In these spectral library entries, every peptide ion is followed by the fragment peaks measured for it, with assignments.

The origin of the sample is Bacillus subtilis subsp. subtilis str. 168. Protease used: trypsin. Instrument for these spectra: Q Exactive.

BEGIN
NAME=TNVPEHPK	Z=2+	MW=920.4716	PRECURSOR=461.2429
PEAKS
"110.072","22" <immonium H>
"113.035","8"
"129.066","13"
"129.102","13" <y1-18>
"136.073","2"
"138.066","5"
"143.117","2"
"147.113","7" <y1>
"171.076","6"
"172.071","6"
"181.061","6"
"186.124","5"
"188.103","7" <a2>
"198.087","4" <b2-18>
"199.070","9" <b2-17>
"209.091","3"
"210.548","13"
"216.098","100" <b2>
"226.154","5" <y2-18>
"230.087","2"
"235.119","4" <internal-HP>
"244.165","18" <y2>
"267.108","3" <internal-EH>
"267.864","2"
"270.145","7"
"271.313","2"
"295.103","3"
"315.165","4" <b3>
"359.027","6"
"363.211","3" <y3-18>
"364.162","29" <internal-PEH>
"381.222","9" <y3>
"463.232","2" <internal-VPEH>
"510.265","2" <y4>
"607.321","52" <y5>
"636.287","2"
"644.408","2"
"678.380","7"
"706.384","7" <y6>
"772.442","2"
END
Probability correct: 0.99

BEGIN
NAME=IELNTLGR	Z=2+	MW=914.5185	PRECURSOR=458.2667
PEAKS
"102.055","10" <immonium E>
"110.072","8"
"129.102","14"
"130.158","4"
"136.076","4"
"147.113","5"
"157.097","5"
"159.113","14"
"173.128","33"
"175.119","22" <y1>
"181.743","4"
"183.113","7"
"187.107","8"
"197.129","7"
"199.589","4"
"201.124","32"
"212.010","10"
"215.139","89" <a2>
"228.132","5" <internal-LN>
"232.141","9" <y2>
"243.134","59" <b2>
"244.134","7"
"275.431","4"
"305.015","5"
"345.221","7" <y3>
"446.271","9" <y4>
"488.318","13"
"559.352","6"
"560.311","33" <y5>
"616.376","100"
"657.383","4"
"673.398","98" <y6>
"715.443","45"
"784.439","5"
"802.455","79"
END
Probability correct: 0.99

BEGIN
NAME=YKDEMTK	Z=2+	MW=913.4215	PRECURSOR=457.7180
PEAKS
"104.053","2" <immonium M>
"119.050","4"
"129.102","100" <y1-18>
"130.087","11" <y1-17>
"132.077","4"
"136.076","69" <immonium Y>
"147.044","1"
"147.113","16" <y1>
"169.097","1"
"175.119","4"
"212.103","1"
"217.082","1" <internal-DE-28>
"226.083","2"
"226.119","2"
"230.150","5" <y2-18>
"233.096","2" <internal-MT>
"243.109","4"
"245.077","8" <internal-DE>
"247.144","4"
"248.161","15" <y2>
"275.140","3" <b2-17>
"292.166","4" <b2>
"343.168","1"
"373.172","1" <internal-KDE>
"376.125","4"
"379.202","7" <y3>
"407.192","3" <b3>
"422.240","2"
"440.269","2"
"477.165","3" <internal-DEMT>
"490.234","2" <y4-18>
"508.245","7" <y4>
"587.247","1"
"605.261","3" <y5-18>
"606.250","2" <y5-17>
"623.271","36" <y5>
"733.358","1" <y6-18>
"734.340","5" <y6-17>
"751.367","23" <y6>
"869.407","2"
END
Probability correct: 0.99